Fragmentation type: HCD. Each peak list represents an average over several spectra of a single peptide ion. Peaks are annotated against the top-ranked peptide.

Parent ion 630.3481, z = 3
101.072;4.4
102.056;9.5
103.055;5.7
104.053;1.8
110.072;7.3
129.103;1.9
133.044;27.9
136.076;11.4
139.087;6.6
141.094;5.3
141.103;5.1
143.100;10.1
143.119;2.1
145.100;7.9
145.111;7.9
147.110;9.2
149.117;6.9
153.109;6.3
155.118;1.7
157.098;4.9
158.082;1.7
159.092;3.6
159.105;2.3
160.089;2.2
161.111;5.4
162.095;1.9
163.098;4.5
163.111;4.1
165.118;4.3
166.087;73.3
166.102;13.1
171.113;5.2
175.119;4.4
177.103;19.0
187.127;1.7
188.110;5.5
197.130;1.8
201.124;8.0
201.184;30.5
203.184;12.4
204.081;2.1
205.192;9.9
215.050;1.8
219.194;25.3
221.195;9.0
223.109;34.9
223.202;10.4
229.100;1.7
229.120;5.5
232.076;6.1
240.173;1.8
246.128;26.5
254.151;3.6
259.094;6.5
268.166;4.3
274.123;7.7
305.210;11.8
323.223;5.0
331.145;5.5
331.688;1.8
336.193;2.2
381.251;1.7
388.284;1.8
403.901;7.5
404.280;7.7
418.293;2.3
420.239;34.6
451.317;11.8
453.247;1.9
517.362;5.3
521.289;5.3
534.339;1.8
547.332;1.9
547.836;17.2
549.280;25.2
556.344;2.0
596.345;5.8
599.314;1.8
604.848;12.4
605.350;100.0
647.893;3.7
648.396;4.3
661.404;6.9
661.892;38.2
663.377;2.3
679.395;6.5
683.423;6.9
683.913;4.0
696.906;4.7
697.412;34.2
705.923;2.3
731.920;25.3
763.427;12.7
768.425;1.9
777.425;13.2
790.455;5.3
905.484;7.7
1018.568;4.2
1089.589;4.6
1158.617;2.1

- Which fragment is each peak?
  immonium E = 102.056, immonium C(cam) = 133.044, y1 = 166.087, y2 = 223.109, cleaved tag = 305.210, C(+57.02)LG internal = 331.145, y3 = 336.193, b1 = 420.239, a2 = 521.289, b4(2+) = 547.836, b2 = 549.280, b5-H2O(2+) = 596.345, b5(2+) = 605.350, b6(2+) = 661.892, b7(2+) = 697.412, b8-H2O(2+) = 768.425, b8(2+) = 777.425, ELK(+304.21)D internal = 790.455

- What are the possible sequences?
  1. (+304.21)-DELK(+304.21)DLAC(+57.02)LGF [very strong]

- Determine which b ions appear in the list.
  b1, b2, b4, b5, b6, b7 and b8.

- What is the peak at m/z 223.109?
  At m/z 223.109 the ion is y2, which denotes the last 2 residues (GF), charge 1+.

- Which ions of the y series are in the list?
  y1, y2 and y3.

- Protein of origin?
  Aconitate hydratase B (acnB, P36683), residues 423 to 433.